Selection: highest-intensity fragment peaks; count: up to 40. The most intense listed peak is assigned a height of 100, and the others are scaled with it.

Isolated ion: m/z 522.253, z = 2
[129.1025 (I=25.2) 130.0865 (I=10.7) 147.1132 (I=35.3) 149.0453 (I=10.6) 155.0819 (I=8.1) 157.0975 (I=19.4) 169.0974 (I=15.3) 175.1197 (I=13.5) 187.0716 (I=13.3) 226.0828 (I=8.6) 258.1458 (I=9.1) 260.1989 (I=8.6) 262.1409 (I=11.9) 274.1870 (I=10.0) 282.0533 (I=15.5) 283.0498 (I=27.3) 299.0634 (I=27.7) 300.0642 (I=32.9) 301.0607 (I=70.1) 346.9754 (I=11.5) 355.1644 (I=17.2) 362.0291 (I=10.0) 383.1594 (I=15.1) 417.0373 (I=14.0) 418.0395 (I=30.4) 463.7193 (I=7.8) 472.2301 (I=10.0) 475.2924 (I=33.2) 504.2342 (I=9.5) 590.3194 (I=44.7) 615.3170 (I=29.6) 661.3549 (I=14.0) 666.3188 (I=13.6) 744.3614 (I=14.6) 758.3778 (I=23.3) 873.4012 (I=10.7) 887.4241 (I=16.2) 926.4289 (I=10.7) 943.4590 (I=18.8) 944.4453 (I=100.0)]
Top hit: VGEN[-17.0265]ADSQIK 0.75
Observed mass: 1042.491 Da
Labelled peaks: a2 = 129.1025, y1-NH3 = 130.0865, y1 = 147.1132, b2 = 157.0975, GE internal = 187.0716, a3 = 258.1458, y2 = 260.1989, a4 = 355.1644, b4 = 383.1594, y9-H2O++ = 463.7193, y4 = 475.2924, y5 = 590.3194, y6 = 661.3549, y7 = 758.3778, y8 = 887.4241, y9-H2O = 926.4289, y9 = 944.4453

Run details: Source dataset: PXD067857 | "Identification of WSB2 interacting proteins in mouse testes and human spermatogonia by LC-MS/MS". The study's record names Homo sapiens and Mus musculus. Sample conditions: material: spermatogonia cell line lysate; treatment: anti-WSB2 pull-down. Proteins were digested with trypsin. What were the spectra measured on? Orbitrap Fusion Lumos. Multiply charged fragments may be listed at their singly charged m/z, since the data were charge-deconvoluted.